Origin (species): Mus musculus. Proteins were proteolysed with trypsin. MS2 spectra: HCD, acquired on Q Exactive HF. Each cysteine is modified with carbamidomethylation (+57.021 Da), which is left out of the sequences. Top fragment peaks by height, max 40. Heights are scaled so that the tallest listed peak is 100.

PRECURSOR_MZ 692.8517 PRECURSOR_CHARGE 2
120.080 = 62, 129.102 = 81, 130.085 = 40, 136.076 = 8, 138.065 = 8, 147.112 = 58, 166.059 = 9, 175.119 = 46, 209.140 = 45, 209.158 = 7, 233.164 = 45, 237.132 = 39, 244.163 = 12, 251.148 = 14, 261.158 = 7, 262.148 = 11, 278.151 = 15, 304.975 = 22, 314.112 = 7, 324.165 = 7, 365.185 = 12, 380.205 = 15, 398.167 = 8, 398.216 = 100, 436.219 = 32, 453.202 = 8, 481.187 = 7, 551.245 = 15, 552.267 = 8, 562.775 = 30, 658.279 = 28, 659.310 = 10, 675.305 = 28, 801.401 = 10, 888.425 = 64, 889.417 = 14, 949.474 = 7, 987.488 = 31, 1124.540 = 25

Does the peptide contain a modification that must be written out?
Yes (deamidation on N8).

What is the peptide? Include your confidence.
FIHVSHLN[+0.9840]ASMK (almost certain, 99%)

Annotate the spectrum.
398.216 b3 | 129.102 y1-H2O | 888.425 y8 | 120.080 imm F | 147.112 y1 | 233.164 a2 | 209.140 internal HV-CO | 130.085 y1-NH3 | 237.132 internal HV | 436.219 y4 | 987.488 y9 | 562.775 y10²⁺ | 1124.540 y10 | 380.205 b3-H2O | 551.245 y5 | 278.151 y2 | 251.148 internal IH | 365.185 y3 | 949.474 b8 | 261.158 b2 | 324.165 internal HVS

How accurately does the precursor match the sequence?
Calculated m/z 692.8557 implies an error of -5.8 ppm.